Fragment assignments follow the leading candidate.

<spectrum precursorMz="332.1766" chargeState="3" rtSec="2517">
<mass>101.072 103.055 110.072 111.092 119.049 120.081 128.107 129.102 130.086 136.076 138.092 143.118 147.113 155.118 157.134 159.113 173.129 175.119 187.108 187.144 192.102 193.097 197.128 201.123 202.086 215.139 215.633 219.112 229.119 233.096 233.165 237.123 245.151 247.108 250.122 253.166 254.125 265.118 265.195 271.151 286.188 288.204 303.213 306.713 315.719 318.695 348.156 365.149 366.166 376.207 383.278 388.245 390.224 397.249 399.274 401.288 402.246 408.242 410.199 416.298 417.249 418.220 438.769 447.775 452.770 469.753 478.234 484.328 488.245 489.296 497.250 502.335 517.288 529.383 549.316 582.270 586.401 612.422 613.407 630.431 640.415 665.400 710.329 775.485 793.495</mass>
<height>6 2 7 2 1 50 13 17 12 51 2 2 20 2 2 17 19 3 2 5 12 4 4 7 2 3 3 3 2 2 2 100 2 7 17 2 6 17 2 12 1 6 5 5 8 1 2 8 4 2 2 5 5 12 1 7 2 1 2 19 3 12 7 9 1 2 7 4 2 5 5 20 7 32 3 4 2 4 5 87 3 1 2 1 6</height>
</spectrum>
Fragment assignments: 120.081 imm(F), 129.102 y1-18, 130.086 y1-17, 147.113 y1, 233.096 y2-17, 250.122 y2, 254.125 b2-17, 271.151 b2, 365.149 y3, 390.224 a3, 418.220 b3, 478.234 y4, 489.296 a4, 517.288 b4
Hits:
* NRFVLDCK: 99%
Mods: none | Chemical formula: C43H71N13O12S | Calculated mass: 993.5066 Da | Error: +1.4 ppm | Matched intensity: 23% | Protein match: Platelet-activating factor acetylhydrolase IB subunit alpha2 (Pafah1b2, Q61206) | Location: 29-36 | Organism: Mus musculus | Precursor neutral mass: 993.508 Da | Specificity: one end was not made by the enzyme | Residues the ladder does not order: N1-R2

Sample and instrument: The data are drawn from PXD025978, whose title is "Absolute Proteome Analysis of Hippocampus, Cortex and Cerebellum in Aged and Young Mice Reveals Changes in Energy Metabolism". Sample from Mus musculus. The digesting enzyme was trypsin. Measured on Q Exactive HF (HCD).